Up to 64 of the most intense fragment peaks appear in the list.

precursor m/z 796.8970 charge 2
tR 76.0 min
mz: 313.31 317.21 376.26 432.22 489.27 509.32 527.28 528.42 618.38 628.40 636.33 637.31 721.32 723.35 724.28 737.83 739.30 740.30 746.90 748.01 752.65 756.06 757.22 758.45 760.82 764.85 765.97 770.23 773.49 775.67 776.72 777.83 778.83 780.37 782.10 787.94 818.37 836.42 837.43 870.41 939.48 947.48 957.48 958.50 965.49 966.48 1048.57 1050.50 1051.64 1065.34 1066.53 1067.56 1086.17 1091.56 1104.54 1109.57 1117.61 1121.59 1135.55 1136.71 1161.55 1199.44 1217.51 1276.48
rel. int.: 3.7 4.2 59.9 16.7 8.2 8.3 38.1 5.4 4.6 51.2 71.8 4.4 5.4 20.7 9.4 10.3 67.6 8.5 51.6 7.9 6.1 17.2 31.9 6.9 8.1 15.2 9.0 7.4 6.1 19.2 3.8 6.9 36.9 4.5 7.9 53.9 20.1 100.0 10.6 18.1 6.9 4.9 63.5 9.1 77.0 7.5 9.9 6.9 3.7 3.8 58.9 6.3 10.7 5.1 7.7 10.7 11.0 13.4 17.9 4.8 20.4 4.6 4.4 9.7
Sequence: [+229.1629]-SDGFSIETC[+47.9847]K[+229.1629]
Certainty: good
Monoisotopic mass: 1591.7805 Da | Precursor error: -0.7 ppm | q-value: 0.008 | Protein: Calpain-2 catalytic subunit (CAPN2, P17655) | Protein positions: 569-578 | Protein's organism: Homo sapiens
Peaks accounted for: {"b1": 317.21, "y1": 376.26, "b2": 432.22, "b3": 489.27, "y2-H2O": 509.32, "y2": 527.28, "y2 isotope": 528.42, "b4-H2O": 618.38, "y3": 628.40, "b4": 636.33, "b4 isotope": 637.31, "b5": 723.35, "b5 isotope": 724.28, "y4-H2O": 739.30, "y4": 757.22, "p-H2O 2+": 787.94, "b6-H2O": 818.37, "b6": 836.42, "b6 isotope": 837.43, "y5": 870.41, "y6-H2O": 939.48, "b7-H2O": 947.48, "y6": 957.48, "y6 isotope": 958.50, "b7": 965.49, "b7 isotope": 966.48, "b8-H2O": 1048.57, "b8": 1066.53, "b8 isotope": 1067.56, "y7": 1104.54, "y8": 1161.55, "b9-H2O": 1199.44, "b9": 1217.51, "y9": 1276.48}

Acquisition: The sample is from Homo sapiens. Proteins were cut into peptides with trypsin. Precursors were fragmented using CID; instrument: Orbitrap Fusion Lumos. Expect fragment mass errors of up to 0.5 m/z.